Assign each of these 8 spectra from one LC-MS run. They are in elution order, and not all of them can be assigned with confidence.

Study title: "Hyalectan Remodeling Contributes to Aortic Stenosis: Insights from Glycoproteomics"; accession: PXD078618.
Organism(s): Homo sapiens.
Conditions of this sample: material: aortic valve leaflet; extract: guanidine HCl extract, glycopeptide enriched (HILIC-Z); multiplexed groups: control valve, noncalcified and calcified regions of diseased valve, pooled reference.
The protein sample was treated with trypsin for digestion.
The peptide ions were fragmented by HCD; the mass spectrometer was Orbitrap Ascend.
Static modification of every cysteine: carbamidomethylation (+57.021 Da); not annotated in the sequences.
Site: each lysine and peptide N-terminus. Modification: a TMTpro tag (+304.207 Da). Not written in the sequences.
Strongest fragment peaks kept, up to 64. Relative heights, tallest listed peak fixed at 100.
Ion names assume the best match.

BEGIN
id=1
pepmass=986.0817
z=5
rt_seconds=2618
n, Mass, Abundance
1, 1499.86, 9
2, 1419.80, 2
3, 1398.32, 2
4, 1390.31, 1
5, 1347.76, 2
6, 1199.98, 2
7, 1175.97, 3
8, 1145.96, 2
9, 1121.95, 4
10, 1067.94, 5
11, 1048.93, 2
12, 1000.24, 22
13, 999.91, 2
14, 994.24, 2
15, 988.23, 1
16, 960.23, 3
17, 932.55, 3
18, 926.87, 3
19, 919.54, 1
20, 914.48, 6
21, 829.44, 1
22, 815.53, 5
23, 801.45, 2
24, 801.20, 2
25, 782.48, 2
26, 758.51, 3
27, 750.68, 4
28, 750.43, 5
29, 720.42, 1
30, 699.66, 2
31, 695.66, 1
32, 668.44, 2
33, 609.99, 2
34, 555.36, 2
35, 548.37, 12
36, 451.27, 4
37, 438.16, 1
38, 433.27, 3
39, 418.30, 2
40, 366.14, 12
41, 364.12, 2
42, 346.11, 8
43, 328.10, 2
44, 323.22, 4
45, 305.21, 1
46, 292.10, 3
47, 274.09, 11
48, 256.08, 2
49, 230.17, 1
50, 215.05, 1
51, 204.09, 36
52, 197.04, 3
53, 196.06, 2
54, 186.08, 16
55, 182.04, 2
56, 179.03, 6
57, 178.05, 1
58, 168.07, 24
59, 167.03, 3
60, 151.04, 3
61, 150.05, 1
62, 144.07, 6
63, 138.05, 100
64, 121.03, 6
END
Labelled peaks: no assignments
What it could be: unassigned

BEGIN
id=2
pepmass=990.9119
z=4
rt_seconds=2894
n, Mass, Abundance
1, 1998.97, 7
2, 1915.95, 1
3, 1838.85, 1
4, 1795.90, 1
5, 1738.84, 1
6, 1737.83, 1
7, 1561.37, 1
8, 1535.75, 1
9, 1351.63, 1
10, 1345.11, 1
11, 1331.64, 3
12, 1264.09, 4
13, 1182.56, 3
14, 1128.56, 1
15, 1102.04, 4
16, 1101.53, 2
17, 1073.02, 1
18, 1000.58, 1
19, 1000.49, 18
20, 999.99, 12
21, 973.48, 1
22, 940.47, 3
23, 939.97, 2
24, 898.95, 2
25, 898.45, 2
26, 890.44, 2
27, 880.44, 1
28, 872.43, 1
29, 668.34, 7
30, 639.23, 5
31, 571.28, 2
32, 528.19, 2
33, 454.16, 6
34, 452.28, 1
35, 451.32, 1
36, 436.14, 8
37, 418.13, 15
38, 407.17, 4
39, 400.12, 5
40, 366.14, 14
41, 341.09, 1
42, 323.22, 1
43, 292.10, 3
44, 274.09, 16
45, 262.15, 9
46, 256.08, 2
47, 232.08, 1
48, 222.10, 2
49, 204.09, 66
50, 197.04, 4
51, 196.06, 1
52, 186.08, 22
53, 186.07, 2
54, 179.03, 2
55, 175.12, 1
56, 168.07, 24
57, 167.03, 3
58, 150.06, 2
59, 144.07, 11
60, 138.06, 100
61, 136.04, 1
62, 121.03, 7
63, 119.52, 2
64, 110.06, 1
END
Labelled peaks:
138.06: HexNAc fragment
144.07: HexNAc fragment
168.07: HexNAc-2H2O
175.12: y1
186.08: HexNAc-H2O
204.09: HexNAc
262.15: y2
274.09: NeuAc-H2O
292.10: NeuAc
366.14: HexHexNAc
452.28: b1
528.19: Hex2HexNAc
571.28: y5
668.34: y6
872.43: y8
898.45: Y0^2
898.95: Y0^2+i
973.48: y9
999.99: Y1^2
1000.49: Y1^2+i
1073.02: Y1+Fuc^2
1101.53: y10
1128.56: b7
1182.56: Y3^2
1795.90: Y0
1998.97: Y1
What it could be:
* FENQTGFPPPDSR with an N-glycan of about 2165 Da, composition not settled (prob. 90%)

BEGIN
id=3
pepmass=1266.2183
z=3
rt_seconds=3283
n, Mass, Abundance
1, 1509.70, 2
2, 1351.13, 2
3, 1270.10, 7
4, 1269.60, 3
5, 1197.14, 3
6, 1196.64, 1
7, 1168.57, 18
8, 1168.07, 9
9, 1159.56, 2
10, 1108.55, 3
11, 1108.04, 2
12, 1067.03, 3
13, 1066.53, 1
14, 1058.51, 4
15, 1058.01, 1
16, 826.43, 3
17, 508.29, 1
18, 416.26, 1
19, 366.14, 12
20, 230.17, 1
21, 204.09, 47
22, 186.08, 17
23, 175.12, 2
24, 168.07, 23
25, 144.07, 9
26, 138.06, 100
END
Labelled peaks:
138.06: HexNAc fragment
144.07: HexNAc fragment
168.07: HexNAc-2H2O
175.12: y1
186.08: HexNAc-H2O
204.09: HexNAc
366.14: HexHexNAc
416.26: y3
826.43: b5
1058.51: y9-NH3
1066.53: Y0^2
1067.03: Y0^2+i
1168.07: Y1^2
1168.57: Y1^2+i
1269.60: Y2^2
1270.10: Y2^2+i
What it could be:
* GTFTDCALAN(HexNAc5Hex4)MTEQIR selected as M+1 (prob. 90%)

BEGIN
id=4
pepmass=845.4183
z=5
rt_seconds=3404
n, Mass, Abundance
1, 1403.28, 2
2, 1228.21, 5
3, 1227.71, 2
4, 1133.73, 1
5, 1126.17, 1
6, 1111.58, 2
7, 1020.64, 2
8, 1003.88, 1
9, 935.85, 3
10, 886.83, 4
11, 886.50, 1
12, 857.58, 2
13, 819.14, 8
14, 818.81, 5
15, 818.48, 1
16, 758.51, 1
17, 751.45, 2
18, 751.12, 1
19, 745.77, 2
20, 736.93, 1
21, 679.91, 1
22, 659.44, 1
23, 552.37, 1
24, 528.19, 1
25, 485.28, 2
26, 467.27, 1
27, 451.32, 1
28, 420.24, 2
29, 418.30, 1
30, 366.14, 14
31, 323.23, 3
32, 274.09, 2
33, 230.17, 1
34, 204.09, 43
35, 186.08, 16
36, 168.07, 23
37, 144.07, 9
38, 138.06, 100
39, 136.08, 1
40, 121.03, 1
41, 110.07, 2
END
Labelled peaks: no assignments
What it could be: none found

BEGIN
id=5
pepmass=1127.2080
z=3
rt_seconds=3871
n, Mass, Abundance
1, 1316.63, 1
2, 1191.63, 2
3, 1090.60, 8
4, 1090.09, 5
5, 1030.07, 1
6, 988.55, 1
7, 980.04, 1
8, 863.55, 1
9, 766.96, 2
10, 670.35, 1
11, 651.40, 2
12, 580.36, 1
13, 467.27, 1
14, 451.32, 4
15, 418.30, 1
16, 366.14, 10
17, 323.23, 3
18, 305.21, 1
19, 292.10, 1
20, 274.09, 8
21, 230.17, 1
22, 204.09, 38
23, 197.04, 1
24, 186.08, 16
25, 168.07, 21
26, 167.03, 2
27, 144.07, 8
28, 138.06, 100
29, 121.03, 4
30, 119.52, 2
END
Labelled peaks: no assignments
What it could be: no confident match

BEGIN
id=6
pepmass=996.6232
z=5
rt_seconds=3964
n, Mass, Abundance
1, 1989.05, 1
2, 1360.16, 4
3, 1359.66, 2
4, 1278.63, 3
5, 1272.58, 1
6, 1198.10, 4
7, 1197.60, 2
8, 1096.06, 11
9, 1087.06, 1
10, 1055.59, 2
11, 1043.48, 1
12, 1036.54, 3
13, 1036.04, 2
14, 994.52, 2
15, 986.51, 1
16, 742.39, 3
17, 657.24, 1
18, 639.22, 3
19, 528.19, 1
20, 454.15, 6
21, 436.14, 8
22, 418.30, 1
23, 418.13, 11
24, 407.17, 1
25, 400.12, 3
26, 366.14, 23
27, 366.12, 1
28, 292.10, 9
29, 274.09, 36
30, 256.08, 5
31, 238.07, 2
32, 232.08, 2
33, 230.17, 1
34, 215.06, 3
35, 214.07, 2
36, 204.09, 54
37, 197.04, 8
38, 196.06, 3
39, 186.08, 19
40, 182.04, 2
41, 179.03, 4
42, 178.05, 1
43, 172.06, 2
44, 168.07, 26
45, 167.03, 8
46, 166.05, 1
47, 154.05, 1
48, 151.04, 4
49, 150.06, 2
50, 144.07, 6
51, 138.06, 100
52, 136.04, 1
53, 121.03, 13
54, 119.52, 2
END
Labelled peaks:
138.06: HexNAc fragment
144.07: HexNAc fragment
168.07: HexNAc-2H2O
186.08: HexNAc-H2O
204.09: HexNAc
274.09: NeuAc-H2O
292.10: NeuAc
366.14: HexHexNAc
418.30: b1
528.19: Hex2HexNAc
657.24: HexHexNAcNeuAc
742.39: y5
994.52: Y0^2
1043.48: y8
1096.06: Y1^2
1197.60: Y2^2
1198.10: Y2^2+i
1272.58: y10
1278.63: Y3^2
1359.66: Y4^2
1360.16: Y4^2+i
What it could be:
* LANLTQGEDQYYLR with an N-glycan of about 2991 Da, composition not settled (prob. 90%)

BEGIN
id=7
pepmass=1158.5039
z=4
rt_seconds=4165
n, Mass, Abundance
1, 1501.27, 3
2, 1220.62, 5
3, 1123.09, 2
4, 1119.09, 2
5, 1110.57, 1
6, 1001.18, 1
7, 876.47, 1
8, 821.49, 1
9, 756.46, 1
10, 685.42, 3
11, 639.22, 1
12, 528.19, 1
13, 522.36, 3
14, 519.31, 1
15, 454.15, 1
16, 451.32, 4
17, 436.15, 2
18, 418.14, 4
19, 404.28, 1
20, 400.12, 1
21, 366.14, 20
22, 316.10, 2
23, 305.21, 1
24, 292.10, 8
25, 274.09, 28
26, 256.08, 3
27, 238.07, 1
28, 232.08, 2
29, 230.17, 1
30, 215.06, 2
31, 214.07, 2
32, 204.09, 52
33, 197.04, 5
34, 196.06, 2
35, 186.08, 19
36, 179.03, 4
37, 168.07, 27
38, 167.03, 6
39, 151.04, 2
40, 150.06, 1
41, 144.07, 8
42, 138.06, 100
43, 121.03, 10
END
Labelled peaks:
138.06: HexNAc fragment
144.07: HexNAc fragment
168.07: HexNAc-2H2O
186.08: HexNAc-H2O
204.09: HexNAc
305.21: whole tag
366.14: HexHexNAc
404.28: b1
451.32: y1
519.31: b2
522.36: y2
528.19: Hex2HexNAc
685.42: y3
756.46: y4
876.47: b5
1119.09: Y0^2
1220.62: Y1^2
What it could be:
* VDLEDFENNTAYAK plus an N-glycan near 2394 Da; its composition is open (prob. 90%)

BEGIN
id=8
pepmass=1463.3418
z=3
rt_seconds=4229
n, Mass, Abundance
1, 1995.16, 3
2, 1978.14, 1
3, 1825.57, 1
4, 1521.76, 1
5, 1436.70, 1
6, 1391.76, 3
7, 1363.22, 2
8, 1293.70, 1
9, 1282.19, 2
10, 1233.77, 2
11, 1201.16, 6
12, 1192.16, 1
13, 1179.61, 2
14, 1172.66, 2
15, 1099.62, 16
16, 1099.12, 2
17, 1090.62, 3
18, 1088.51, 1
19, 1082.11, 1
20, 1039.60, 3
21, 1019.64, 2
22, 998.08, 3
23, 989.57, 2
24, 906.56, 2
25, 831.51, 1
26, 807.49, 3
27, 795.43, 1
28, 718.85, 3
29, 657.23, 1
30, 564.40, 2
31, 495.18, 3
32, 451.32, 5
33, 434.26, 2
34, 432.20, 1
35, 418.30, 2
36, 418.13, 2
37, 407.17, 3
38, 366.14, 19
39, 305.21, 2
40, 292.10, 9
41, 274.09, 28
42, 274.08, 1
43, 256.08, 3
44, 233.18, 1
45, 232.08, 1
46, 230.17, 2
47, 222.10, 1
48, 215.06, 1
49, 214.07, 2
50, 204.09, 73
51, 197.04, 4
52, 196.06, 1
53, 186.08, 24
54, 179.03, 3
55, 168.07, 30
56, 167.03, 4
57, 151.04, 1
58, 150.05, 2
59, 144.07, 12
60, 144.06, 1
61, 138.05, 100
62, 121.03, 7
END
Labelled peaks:
138.05: HexNAc fragment
144.07: HexNAc fragment
168.07: HexNAc-2H2O
186.08: HexNAc-H2O
204.09: HexNAc
274.09: NeuAc-H2O
292.10: NeuAc
305.21: whole tag
366.14: HexHexNAc
434.26: b1
451.32: y1
564.40: y2
657.23: HexHexNAcNeuAc
807.49: y4
906.56: y5
998.08: Y0^2
1019.64: y6
1099.62: Y1^2
1172.66: Y1+Fuc^2
1201.16: Y2^2
1233.77: y8
1282.19: Y3^2
1363.22: Y4^2
1995.16: Y0
What it could be:
* EVN(HexNAc5Hex4Fuc1NeuAc2)DTLLVNELK selected as M+1 (prob. 90%)